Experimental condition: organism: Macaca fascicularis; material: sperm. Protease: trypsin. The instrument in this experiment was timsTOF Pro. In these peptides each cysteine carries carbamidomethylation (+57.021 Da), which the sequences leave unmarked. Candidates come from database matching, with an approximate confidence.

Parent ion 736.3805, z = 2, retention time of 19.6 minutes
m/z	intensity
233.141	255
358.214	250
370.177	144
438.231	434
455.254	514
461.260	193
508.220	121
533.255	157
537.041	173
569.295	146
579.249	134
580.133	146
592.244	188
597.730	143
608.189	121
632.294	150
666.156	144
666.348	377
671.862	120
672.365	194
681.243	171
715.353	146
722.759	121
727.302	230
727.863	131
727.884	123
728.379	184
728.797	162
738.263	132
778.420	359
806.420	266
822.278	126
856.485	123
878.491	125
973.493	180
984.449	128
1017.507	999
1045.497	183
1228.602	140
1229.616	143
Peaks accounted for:
y3 +NPK 358.214
y4 +P 455.254
y5 +N 569.295
y6 +P 666.348
y11^2+ 671.862
b6 806.420
b8 +PN 1017.507
b10 +PN 1228.602
y4-NH3 438.231
b4-NH3 579.249
a6 778.420
precursor-NH3^2+ 727.884
y11^2+ isotope 672.365
precursor-NH3^2+ isotope 728.379
b10 isotope 1229.616
Rank 1: EFYRPIPNPNPK
Assignment confidence: 0.99
Could also be: none close
Modifications: none; Elemental formula: C69H102N18O18; Theoretical neutral mass: 1470.7619 Da; Mass error: -10.5 ppm; Intensity explained: 53%; Order taken from the database: F2-I6, P11-K12